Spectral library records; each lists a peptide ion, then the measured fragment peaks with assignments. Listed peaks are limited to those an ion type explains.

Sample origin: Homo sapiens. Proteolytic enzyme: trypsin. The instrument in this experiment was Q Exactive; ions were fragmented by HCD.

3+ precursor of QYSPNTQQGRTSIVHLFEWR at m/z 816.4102
175.118:10 <y1>
237.113:10 <y3-NH3++>
361.199:35 <y2>
444.231:50 <y6++>
490.243:13 <y3>
493.766:20 <y7++>
550.312:16 <y8++>
593.821:26 <y9++>
637.309:56 <y4>
644.346:100 <y10++>
750.393:64 <y5>
887.447:65 <y6>
986.504:22 <y7>
Match probability: 0.99

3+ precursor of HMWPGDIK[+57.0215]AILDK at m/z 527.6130
110.071:70 <Imm-H>
129.102:48 <y1-H2O>
130.086:35 <y1-NH3>
147.112:34 <y1>
159.091:38 <Imm-W>
241.110:21 <a2>
244.129:15 <y2-H2O>
262.139:55 <y2>
269.106:100 <b2>
370.245:23 <internal IK[+57.0215]A>
372.733:20 <y6++>
375.224:37 <y3>
429.273:46 <y7++>
437.174:46 <b3-H2O>
455.185:65 <b3>
488.309:9 <y4>
503.228:9 <b8-NH3++>
538.748:11 <b9-NH3++>
547.266:20 <b9++>
559.345:67 <y5>
563.824:29 <y10++>
639.344:21 <internal PGDIK[+57.0215]A>
724.282:49 <b6>
744.459:53 <y6>
837.368:17 <b7>
857.545:10 <y7>
1029.601:12 <y9>
1126.644:27 <y10>
Match probability: 0.90

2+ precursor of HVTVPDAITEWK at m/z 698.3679
102.055:4 <Imm-E>
110.071:64 <Imm-H>
129.102:13 <y1-H2O>
130.086:9 <y1-NH3>
147.112:12 <y1>
159.091:29 <Imm-W>
173.128:8 <internal VT-CO>
183.113:5 <internal VT-H2O>
201.123:11 <internal VT>
209.139:100 <a2>
213.087:7 <internal PD>
237.134:74 <b2>
284.123:17 <internal PDA>
316.166:6 <y2-NH3>
320.171:8 <b3-H2O>
333.191:20 <y2>
338.181:10 <b3>
383.193:4 <internal VPDA>
397.206:14 <internal PDAI>
419.238:12 <b4-H2O>
437.249:9 <b4>
444.223:5 <y3-H2O>
480.244:6 <y8++>
563.281:19 <y4>
627.293:9 <internal PDAITE>
676.361:6 <y5>
720.364:6 <b7>
747.399:7 <y6>
862.424:4 <y7>
959.480:36 <y8>
1058.537:5 <y9>
1063.531:4 <b10>
1159.597:31 <y10>
1258.661:8 <y11>
Match probability: 0.99

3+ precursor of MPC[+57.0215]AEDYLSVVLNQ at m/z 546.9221
130.049:31 <y1-NH3>
133.041:7 <Imm-C(cam)>
136.075:96 <Imm-Y>
147.075:34 <y1>
244.090:34 <y2-NH3>
261.118:39 <y2>
286.174:76 <internal SVV>
329.124:34 <internal PC[+57.0215]A>
357.175:20 <y3-NH3>
374.203:12 <y3>
399.256:18 <internal LSVV>
458.168:43 <internal PC[+57.0215]AE>
460.161:15 <b4>
473.268:14 <y4>
573.195:58 <internal PC[+57.0215]AED>
589.205:22 <b5>
704.230:100 <b6>
736.258:13 <internal PC[+57.0215]AEDY>
867.299:43 <b7>
1049.399:27 <b9-H2O>
Match probability: 0.99